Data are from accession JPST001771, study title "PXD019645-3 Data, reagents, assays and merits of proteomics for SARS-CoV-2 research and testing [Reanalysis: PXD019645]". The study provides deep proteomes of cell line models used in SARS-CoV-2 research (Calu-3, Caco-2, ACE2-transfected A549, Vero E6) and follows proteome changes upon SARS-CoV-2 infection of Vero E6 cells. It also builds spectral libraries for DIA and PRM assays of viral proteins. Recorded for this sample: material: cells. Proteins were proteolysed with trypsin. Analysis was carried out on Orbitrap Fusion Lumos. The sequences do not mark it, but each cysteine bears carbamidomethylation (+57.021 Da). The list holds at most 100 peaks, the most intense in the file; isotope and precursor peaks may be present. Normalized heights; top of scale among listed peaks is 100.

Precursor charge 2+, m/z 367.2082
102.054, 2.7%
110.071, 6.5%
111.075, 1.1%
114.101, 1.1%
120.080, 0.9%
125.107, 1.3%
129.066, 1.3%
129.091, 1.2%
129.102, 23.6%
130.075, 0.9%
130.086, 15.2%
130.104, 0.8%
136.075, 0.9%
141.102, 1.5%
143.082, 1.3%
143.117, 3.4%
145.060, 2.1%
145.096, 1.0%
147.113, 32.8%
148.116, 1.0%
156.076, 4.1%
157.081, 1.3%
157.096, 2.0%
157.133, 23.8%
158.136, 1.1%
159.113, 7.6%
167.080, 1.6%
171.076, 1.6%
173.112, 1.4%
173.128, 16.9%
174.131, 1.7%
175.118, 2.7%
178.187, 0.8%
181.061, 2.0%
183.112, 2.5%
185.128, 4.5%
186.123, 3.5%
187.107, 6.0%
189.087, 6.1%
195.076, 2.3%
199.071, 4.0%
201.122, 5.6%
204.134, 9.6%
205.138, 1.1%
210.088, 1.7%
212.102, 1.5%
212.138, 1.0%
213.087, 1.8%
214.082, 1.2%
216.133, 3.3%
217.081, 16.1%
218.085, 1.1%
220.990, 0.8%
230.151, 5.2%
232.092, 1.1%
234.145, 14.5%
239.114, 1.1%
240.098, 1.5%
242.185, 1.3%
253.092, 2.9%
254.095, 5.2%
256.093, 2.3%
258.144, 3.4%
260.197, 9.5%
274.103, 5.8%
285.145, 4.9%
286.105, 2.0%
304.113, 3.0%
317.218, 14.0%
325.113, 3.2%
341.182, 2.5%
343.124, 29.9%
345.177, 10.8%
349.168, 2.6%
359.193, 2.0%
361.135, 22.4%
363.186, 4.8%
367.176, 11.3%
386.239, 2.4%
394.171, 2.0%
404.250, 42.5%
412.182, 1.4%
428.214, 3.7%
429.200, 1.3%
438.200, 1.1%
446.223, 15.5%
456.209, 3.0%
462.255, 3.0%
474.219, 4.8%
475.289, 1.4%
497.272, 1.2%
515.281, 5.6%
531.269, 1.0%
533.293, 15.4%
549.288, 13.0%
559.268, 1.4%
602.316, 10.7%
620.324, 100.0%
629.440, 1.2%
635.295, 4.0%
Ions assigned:
- y1, 147.113
- y2, 260.197
- y3, 317.218
- y4, 404.250
- y5, 533.293
- y6, 620.324
- b2, 201.122
- b5, 474.219
- y1-H2O, 129.102
- y1-NH3, 130.086
- y2-H2O, 242.185
- y4-H2O, 386.239
- y5-H2O, 515.281
- y5-H2O++, 258.144
- y6-H2O, 602.316
- b2-H2O, 183.112
- b5-H2O, 456.209
- a2, 173.128
- a5, 446.223
- int SG, 145.060
- int SE-CO, 189.087
- int SE-H2O, 199.071
- int SE, 217.081
- int ESG-H2O, 256.093
- int ESG, 274.103
- int SES-H2O, 286.105
- int SES, 304.113
- int SESG, 361.135
- imm. E, 102.054
- y1-H2O 13C, 130.104
- y1 13C, 148.116
- a2 13C, 174.131
- int SE 13C, 218.085
Plausible peptides:
#1 ISESGIK - very strong, 99%
Modified residues: none
Chemical formula: C31H56N8O12
Theoretical neutral mass: 732.4018 Da
Mass error: +0.1 ppm
Share of listed intensity explained: 61%
Cleavages seen: 6 of 6
Neutral mass: 732.402 Da
Residues whose order the peaks leave open: none